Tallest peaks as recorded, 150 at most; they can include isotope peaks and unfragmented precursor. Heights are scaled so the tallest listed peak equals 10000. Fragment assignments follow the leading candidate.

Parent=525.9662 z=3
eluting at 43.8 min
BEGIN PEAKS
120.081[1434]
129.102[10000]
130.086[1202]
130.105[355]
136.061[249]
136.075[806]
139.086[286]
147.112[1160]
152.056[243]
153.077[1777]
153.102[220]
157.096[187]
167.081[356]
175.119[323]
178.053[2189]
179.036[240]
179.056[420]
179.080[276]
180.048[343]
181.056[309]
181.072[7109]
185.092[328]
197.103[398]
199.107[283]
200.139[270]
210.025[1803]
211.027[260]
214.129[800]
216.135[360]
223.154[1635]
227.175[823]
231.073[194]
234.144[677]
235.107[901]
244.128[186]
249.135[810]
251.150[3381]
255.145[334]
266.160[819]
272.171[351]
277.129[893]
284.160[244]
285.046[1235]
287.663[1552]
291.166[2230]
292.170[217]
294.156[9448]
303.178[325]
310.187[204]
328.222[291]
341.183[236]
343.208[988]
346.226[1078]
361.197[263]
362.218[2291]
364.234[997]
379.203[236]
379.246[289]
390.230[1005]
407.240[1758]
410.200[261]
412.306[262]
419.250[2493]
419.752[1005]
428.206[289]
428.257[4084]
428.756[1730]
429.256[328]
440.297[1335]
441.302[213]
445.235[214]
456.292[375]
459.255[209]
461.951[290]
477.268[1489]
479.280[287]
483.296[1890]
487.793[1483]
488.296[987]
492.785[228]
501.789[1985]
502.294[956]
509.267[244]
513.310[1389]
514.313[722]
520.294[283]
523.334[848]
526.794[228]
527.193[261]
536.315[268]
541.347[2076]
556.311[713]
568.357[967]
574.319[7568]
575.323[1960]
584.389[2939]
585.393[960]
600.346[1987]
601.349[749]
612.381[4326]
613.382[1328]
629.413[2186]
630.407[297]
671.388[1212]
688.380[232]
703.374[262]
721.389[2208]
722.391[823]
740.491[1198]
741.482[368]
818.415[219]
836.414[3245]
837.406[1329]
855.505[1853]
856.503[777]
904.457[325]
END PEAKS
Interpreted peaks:
147.112 y1
234.144 y2
291.166 y3
390.230 y4
477.268 y5
574.319 y6
287.663 y6²⁺
721.389 y7
361.197 y7²⁺
836.414 y8
214.129 b2
440.297 b4
541.347 b5
612.381 b6
855.505 b8
428.257 b8²⁺
501.789 b9²⁺
129.102 y1-H2O
130.086 y1-NH3
216.135 y2-H2O
459.255 y5-H2O
556.311 y6-H2O
703.374 y7-H2O
410.200 y8-NH3²⁺
509.267 y10-H2O²⁺
197.103 b2-NH3
310.187 b3-NH3
523.334 b5-H2O
419.250 b8-H2O²⁺
492.785 b9-H2O²⁺
584.389 a6
520.294 precursor-NH3³⁺
244.128 int(SVG)
284.160 int(PSV)
328.222 int(ILT)
341.183 int(PSVG)
120.081 immonium F
130.105 y1-H2O+i
292.170 y3+i
419.752 b8-H2O²⁺+i
428.756 b8²⁺+i
429.256 b8²⁺+2i
441.302 b4+i
502.294 b9²⁺+i
575.323 y6+i
585.393 a6+i
613.382 b6+i
722.391 y7+i
856.503 b8+i
Candidate: GRILTAKDFPSVGSK [moderate]; alternatively GRLLTAKDFPSVGSK [very weak]
The sequence fits with Ile and with Leu.
Precursor neutral mass: 1574.877 Da

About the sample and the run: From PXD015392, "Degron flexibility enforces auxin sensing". Organism: Arabidopsis thaliana. The peptides result from digestion with trypsin. Source instrument: Q Exactive Plus.